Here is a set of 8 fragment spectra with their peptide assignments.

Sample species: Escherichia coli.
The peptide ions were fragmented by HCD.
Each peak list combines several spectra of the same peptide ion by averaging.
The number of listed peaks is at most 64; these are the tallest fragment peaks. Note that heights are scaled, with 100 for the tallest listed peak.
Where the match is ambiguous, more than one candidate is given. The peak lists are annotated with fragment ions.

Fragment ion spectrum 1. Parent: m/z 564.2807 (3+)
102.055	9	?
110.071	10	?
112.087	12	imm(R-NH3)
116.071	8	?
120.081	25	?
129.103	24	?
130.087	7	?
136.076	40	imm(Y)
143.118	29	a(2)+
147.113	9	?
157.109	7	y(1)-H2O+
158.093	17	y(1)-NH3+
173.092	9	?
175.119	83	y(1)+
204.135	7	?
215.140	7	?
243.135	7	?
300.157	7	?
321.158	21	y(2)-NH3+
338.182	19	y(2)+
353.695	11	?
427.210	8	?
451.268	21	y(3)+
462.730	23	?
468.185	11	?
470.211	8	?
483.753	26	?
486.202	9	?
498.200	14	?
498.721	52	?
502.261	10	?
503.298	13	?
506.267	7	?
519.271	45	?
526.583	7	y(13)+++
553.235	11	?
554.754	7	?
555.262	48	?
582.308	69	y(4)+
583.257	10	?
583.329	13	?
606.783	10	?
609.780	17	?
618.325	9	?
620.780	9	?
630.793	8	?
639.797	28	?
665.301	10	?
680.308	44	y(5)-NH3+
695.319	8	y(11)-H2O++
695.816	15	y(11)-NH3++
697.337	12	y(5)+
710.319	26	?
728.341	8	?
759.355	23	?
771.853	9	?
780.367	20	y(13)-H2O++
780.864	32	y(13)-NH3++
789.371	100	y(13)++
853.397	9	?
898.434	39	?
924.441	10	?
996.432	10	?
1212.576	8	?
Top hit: IGLELGLPYDMLYR + a potassium ion in place of a proton (+37.956 Da) (site open) (0.90)
From protein: GMP synthase [glutamine-hydrolyzing] (guaA, P04079)

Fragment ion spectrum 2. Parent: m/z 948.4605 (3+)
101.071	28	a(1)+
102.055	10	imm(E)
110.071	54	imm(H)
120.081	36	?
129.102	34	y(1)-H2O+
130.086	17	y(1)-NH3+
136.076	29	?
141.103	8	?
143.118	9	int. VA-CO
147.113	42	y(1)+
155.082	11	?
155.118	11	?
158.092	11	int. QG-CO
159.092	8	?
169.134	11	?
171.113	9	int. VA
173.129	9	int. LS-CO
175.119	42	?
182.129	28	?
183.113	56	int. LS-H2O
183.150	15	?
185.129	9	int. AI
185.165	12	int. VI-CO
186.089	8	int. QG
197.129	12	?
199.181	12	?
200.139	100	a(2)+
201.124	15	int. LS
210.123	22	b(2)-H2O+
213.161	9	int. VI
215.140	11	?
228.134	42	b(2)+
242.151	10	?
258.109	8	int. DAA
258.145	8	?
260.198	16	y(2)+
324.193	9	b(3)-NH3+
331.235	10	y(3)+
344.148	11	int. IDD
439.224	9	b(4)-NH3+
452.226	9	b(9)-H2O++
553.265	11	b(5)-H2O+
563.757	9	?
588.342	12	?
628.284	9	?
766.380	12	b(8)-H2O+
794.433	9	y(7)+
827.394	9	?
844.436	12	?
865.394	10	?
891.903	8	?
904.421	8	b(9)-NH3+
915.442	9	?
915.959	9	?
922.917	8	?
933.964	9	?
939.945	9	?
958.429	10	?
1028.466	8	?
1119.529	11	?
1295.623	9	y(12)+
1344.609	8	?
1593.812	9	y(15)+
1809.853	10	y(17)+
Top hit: QVIDDAAAHLSEVAQGDDVDAIEQAIK, carrying a sodium ion in place of a proton (+21.982 Da) at an undetermined site (0.90)
From protein: Chaperone protein HscA (hscA, P0A6Z1)

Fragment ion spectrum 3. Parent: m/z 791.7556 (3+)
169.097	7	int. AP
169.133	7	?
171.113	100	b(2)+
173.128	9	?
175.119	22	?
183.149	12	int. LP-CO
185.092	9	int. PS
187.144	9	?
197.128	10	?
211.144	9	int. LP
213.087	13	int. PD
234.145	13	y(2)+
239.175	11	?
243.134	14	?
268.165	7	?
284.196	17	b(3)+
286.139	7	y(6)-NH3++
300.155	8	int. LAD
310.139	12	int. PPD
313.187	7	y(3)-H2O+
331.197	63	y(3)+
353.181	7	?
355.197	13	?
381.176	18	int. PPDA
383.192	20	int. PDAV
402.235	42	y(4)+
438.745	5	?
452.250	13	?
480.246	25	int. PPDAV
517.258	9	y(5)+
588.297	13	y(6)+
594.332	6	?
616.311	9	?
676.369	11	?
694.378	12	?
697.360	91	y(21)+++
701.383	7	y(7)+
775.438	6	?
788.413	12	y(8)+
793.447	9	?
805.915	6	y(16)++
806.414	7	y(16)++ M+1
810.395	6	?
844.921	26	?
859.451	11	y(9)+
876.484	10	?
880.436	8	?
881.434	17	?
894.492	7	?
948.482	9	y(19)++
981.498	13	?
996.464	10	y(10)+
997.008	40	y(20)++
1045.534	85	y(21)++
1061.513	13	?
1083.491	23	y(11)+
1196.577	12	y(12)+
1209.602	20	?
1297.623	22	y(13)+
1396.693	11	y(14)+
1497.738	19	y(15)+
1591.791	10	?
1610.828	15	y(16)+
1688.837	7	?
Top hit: VALPPDAVLTVTLSDASLADAPSK and a sodium ion in place of a proton (+21.982 Da), position not fixed by the fragments (0.99)
From protein: Uncharacterized lipoprotein YbaY (ybaY, P77717)

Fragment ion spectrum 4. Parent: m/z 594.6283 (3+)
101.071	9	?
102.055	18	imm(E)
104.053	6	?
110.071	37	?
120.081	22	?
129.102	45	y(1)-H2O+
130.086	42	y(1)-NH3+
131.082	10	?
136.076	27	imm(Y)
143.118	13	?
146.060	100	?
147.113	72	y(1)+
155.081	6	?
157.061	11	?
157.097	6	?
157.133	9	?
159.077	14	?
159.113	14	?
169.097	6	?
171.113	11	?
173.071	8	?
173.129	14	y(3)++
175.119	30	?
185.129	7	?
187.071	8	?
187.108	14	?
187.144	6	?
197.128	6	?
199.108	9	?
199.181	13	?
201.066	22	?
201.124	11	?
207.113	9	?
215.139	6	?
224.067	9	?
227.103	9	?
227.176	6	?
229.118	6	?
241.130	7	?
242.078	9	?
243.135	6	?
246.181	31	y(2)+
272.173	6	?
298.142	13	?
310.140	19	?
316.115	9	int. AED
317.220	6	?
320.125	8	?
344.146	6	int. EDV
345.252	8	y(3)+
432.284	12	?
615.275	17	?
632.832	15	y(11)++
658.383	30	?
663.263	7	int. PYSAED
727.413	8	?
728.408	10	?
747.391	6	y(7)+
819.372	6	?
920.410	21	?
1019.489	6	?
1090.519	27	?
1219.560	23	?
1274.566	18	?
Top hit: WEGI[Dioxidation]TRPYSAEDVVK (0.90)
Modified residues: dioxidation on I4
Backbone bonds with an ion: 5 of 14
From protein: Isocitrate lyase (aceA, P0A9G6)

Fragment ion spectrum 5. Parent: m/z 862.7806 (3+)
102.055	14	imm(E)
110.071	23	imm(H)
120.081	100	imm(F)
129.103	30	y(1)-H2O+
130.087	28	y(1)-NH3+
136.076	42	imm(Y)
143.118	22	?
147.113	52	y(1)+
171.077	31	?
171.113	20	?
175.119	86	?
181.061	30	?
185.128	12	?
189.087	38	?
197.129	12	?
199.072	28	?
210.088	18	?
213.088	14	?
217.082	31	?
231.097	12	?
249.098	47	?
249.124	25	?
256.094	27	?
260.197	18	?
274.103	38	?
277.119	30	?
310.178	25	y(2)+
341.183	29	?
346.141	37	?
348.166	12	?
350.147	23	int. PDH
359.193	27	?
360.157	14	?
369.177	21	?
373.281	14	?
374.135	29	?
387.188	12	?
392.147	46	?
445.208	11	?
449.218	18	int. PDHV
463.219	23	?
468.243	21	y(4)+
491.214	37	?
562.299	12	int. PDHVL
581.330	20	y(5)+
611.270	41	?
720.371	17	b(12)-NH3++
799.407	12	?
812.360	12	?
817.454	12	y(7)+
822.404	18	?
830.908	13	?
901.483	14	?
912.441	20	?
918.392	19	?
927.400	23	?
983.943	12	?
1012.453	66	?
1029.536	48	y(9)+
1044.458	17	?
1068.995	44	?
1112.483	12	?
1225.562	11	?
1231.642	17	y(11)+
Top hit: SLFKM[Oxidation]IKNTFETTPDHVLSAYK (0.90)
Modified residues: oxidation on M5
Backbone bonds with an ion: 7 of 21
From protein: Phosphoribosylformylglycinamidine synthase (purL, P15254)

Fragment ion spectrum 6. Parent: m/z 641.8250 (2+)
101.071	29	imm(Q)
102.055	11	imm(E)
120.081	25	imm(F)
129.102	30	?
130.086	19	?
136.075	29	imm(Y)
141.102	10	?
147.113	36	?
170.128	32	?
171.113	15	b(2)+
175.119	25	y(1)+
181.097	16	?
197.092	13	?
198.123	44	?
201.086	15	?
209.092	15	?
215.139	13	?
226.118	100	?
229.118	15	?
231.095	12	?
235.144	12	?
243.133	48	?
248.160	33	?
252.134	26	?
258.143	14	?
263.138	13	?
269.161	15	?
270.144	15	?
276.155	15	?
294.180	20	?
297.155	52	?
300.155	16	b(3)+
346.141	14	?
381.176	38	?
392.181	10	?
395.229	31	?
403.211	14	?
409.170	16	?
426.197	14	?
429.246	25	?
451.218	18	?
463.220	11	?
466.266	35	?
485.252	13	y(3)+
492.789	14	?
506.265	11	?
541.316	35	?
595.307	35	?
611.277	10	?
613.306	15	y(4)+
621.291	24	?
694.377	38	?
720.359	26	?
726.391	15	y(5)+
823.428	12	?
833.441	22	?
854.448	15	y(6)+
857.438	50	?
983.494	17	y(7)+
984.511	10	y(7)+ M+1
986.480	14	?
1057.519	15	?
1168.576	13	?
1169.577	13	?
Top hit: IGQ[Deamidated]EQLQFYR (0.90)
Modified residues: deamidation on Q3
Backbone bonds with an ion: 7 of 9
From protein: Type I restriction enzyme EcoKI methylase subunit (hsdM, P08957)

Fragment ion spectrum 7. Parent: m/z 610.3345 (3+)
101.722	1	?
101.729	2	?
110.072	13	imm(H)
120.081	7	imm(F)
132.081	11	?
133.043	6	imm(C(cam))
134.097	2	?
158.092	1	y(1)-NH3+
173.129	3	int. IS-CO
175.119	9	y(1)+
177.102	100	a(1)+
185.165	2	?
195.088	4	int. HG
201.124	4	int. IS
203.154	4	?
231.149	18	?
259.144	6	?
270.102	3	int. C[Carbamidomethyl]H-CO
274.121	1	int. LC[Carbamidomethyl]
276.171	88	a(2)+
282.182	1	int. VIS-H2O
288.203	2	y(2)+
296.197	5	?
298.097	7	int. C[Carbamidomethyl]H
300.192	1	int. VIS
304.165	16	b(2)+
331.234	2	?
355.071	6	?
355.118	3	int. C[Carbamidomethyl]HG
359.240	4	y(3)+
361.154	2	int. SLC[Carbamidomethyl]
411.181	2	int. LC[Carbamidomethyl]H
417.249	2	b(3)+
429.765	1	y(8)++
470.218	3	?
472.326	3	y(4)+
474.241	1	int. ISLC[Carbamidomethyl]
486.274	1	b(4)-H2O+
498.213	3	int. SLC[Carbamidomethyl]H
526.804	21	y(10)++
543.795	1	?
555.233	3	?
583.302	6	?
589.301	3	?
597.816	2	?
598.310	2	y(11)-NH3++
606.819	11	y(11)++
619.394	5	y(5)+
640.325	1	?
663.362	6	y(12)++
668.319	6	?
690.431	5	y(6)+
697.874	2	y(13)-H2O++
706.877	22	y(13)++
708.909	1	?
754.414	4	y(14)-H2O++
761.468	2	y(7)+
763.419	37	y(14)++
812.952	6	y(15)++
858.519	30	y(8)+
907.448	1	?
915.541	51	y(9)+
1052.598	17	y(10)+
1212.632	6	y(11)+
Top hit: [Carbamidomethyl]-FVISLC[Carbamidomethyl]HGPAAFLALR (0.99)
Modified residues: carbamidomethylation on the N-terminus and carbamidomethylation on C6
Backbone bonds with an ion: 15 of 15
From protein: Protein/nucleic acid deglycase 1 (hchA, P31658)

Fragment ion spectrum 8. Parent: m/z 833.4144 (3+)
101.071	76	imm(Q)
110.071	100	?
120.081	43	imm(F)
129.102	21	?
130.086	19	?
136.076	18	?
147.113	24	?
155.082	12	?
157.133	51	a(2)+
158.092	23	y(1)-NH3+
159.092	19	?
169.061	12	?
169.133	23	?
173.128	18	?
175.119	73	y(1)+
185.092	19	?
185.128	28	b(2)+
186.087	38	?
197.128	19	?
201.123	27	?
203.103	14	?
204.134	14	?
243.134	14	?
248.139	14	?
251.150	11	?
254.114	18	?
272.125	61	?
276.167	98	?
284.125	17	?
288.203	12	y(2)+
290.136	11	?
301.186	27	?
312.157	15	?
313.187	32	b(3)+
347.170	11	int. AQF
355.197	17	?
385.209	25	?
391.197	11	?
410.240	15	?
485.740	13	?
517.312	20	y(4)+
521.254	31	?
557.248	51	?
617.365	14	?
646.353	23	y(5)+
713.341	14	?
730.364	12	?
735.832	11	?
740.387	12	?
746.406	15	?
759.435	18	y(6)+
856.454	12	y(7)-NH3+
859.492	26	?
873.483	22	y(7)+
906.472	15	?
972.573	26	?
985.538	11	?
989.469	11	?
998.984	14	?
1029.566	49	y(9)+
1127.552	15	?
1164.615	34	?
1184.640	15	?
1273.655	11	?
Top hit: LAQFTSLQADLENGVNLEQTIR with a potassium ion in place of a proton (+37.956 Da) (unlocalised) (0.90)
From protein: Formate acetyltransferase 1 (pflB, P09373)